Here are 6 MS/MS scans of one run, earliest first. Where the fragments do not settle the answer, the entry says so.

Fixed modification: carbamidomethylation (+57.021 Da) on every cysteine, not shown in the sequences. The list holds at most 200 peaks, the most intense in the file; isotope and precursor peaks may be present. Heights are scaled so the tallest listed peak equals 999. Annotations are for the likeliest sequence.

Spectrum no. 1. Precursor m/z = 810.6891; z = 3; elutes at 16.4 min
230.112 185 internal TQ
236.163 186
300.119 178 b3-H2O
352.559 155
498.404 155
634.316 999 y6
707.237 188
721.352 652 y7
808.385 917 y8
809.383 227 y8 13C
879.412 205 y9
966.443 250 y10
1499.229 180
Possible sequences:
* DTTQNESEKTSGDASASSPSSSTR (60%)

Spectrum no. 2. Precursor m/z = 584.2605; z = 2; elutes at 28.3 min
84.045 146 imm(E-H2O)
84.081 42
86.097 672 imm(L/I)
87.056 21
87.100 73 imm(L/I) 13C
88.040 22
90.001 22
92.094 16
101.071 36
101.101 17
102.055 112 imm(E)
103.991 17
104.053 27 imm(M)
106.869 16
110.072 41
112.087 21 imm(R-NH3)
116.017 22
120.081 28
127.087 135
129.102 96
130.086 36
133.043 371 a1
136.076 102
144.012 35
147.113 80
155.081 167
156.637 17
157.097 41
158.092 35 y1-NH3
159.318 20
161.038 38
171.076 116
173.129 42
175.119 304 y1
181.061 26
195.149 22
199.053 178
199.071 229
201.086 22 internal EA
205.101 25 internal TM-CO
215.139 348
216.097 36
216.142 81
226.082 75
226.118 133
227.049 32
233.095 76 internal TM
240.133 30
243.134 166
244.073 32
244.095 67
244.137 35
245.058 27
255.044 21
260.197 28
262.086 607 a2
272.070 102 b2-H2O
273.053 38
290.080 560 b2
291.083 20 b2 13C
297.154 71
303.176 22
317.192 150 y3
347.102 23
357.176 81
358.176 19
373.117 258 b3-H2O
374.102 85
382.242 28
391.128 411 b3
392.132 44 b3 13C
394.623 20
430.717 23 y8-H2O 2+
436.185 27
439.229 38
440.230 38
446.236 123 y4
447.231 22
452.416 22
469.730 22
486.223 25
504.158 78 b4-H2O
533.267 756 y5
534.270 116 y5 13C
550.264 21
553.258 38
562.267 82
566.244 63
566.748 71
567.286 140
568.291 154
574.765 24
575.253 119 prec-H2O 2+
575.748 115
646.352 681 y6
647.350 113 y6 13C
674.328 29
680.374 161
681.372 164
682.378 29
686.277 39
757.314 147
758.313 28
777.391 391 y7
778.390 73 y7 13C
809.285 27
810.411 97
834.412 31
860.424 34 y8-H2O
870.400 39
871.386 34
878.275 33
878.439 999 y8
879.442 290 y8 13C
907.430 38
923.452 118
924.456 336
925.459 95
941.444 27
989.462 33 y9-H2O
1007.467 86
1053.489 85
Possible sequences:
* CETMLSEAAR (99%)

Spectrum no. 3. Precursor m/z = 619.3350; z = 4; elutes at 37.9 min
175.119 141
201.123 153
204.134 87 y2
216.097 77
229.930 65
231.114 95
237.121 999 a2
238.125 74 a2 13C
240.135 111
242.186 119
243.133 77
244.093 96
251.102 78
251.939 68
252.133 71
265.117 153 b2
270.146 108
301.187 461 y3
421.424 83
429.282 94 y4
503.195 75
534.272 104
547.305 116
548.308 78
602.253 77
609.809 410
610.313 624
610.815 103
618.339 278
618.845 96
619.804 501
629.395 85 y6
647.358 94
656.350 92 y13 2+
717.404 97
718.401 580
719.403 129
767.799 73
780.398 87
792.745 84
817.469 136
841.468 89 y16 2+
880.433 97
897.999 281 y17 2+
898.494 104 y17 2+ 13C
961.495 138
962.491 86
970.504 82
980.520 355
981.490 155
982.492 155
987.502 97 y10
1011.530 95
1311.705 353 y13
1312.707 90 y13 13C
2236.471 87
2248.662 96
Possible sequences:
* TYQSTVLELKPVQGGDESIKPGK (90%)

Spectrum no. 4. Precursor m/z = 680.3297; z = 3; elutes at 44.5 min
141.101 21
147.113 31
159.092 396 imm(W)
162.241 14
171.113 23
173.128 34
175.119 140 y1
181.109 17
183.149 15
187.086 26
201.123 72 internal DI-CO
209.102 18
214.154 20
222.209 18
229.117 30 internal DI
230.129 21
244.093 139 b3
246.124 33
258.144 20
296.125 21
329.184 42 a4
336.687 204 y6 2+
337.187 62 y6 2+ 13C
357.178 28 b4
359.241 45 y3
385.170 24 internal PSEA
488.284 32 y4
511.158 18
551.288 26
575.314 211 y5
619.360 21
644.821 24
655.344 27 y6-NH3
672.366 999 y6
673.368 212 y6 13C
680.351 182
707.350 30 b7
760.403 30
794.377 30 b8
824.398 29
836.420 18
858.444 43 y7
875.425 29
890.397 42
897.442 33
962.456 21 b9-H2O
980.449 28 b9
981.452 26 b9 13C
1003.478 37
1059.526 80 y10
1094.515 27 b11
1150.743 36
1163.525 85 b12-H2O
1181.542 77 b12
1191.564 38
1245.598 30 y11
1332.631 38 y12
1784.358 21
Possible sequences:
* GADIVNHSWGGSWPSEALR (99%)

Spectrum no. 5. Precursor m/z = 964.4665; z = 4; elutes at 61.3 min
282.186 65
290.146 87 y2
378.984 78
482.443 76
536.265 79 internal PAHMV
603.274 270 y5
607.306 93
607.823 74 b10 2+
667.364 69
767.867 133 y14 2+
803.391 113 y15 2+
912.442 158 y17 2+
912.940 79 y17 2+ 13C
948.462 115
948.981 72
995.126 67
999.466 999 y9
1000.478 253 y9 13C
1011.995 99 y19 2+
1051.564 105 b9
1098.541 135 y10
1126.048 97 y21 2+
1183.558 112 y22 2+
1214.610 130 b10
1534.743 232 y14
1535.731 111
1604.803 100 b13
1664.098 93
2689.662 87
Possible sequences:
* LVLDRNPENYFQDVEQAAFAPAHMVPGIEPSEDR (90%)

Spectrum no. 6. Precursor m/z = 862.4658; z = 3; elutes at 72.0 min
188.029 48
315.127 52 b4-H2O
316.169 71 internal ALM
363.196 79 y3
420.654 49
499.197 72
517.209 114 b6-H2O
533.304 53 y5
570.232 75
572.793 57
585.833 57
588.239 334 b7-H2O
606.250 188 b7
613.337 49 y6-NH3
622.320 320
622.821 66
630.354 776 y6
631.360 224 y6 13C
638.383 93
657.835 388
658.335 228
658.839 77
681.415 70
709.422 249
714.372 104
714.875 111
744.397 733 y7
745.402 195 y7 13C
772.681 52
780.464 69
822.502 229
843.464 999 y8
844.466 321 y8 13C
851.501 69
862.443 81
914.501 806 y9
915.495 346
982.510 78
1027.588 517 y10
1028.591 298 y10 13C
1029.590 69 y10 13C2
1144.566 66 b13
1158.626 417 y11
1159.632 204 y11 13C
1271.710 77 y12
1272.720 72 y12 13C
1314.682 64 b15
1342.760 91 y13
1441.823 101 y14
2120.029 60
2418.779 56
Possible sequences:
* SGTSMAAPALSGIVALMLAVNPGLSTR (90%)

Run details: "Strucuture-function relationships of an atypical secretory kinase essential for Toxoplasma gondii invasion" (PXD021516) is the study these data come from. The sample was prepared from Toxoplasma gondii GT1. Proteins were cut into peptides with trypsin. Data were collected on Q Exactive Plus.